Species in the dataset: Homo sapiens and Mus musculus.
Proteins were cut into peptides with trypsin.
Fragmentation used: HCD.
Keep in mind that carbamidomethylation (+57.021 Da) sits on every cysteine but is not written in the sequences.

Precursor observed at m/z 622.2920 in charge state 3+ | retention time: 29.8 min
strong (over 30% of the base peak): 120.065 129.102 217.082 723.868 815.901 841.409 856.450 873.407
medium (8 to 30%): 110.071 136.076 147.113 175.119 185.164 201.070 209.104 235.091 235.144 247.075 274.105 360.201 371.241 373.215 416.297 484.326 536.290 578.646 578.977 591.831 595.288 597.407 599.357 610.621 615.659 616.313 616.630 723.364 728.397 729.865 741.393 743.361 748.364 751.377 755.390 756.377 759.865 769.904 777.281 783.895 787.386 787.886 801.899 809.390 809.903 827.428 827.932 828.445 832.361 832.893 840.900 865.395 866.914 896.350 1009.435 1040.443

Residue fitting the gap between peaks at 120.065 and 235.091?
The residue mass of aspartate (D) is 115.027, which matches the gap of 115.026.

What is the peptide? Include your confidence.
* ISRLEEQLGRM(+15.99)EN(+0.98)GDT [98%]

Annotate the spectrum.
m/z 120.065: y1
m/z 217.082: y2-H2O
m/z 235.091: y2
m/z 274.105: y3-H2O
m/z 591.831: b10++
m/z 599.357: b5
m/z 616.630: prec-NH3+++
m/z 728.397: b6
m/z 729.865: b12++
m/z 787.386: b13++
m/z 787.886: b13++ M+1
m/z 815.901: b14++
m/z 832.893: y14++
m/z 856.450: b7
m/z 873.407: b15++
m/z 896.350: y8
m/z 1009.435: y9

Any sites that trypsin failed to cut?
2; cleavage was missed after R3 and R10.